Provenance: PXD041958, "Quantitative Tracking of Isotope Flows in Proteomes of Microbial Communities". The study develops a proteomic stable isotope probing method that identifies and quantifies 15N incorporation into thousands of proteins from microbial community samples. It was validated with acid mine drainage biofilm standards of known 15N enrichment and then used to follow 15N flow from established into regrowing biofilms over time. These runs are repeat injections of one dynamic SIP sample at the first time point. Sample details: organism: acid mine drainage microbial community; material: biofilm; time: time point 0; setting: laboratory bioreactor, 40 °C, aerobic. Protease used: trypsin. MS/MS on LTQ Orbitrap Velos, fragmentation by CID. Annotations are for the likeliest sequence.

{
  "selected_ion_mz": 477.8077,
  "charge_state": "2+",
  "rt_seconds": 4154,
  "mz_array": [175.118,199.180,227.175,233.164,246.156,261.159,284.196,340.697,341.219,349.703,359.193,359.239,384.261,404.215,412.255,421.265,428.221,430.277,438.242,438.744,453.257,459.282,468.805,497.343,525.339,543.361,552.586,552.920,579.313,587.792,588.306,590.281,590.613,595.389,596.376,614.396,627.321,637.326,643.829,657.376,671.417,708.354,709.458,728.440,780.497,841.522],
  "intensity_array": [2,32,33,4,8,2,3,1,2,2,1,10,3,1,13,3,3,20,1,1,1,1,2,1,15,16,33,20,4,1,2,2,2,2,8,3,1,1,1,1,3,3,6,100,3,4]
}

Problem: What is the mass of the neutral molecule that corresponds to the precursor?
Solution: Applying (m/z − 1.00728) × 2 yields 953.601 Da.

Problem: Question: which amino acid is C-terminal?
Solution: Arginine (R).

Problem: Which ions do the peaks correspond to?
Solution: {"y(8)": 728.440, "b(2)": 227.175, "a(2)": 199.180, "y(4)": 430.277, "y(5)": 543.361, "b(6)": 525.339, "b(5)": 412.255, "y(3)": 359.239, "b(7)": 596.376, "y(2)": 246.156, "b(8)": 709.458, "y(9)": 841.522, "y(6)": 614.396, "b(3)": 284.196, "y(7)": 671.417, "y(9) 2+": 421.265, "b(9)": 780.497, "a(5)": 384.261, "y(1)": 175.118, "b(4)": 341.219, "parent-H2O 2+": 468.805, "a(6)": 497.343}

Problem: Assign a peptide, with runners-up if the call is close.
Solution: ILGGALALAR (near certain, 99%)